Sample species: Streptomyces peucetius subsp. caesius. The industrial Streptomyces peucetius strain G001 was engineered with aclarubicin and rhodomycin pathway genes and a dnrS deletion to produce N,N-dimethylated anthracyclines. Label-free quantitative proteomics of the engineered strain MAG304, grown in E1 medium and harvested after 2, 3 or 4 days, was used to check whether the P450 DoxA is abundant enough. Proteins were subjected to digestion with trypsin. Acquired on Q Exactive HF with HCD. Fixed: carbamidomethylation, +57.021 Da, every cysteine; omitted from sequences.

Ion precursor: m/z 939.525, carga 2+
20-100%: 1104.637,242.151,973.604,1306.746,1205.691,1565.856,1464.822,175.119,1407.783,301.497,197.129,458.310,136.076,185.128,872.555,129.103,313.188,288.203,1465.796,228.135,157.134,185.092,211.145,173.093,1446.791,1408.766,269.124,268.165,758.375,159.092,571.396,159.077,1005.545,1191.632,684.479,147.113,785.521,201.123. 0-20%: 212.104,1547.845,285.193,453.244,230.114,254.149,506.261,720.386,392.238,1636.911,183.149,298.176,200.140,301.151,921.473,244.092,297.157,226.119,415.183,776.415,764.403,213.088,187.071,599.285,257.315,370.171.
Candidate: GALATGTTTMTSTLLGLLR
Probability: 99%
Mods: none; Calculated monoisotopic mass: 1877.0292 Da; Precursor neutral mass: 1877.035 Da
Matched peaks:
175.12: y1+
288.20: y2+
458.31: y4+
571.40: y5+
684.48: y6+
785.52: y7+
872.56: y8+
973.60: y9+
1104.64: y10+
1205.69: y11+
1306.75: y12+
1407.78: y13+
1464.82: y14+
1565.86: y15+
1636.91: y16+
242.15: b3+
313.19: b4+
1446.79: y14-H2O+
1547.85: y15-H2O+
453.24: b6-H2O+
285.19: a4+
157.13: internal AL-CO
159.08: internal TG
173.09: internal AT
185.13: internal AL
212.10: internal ATG-H2O
230.11: internal ATG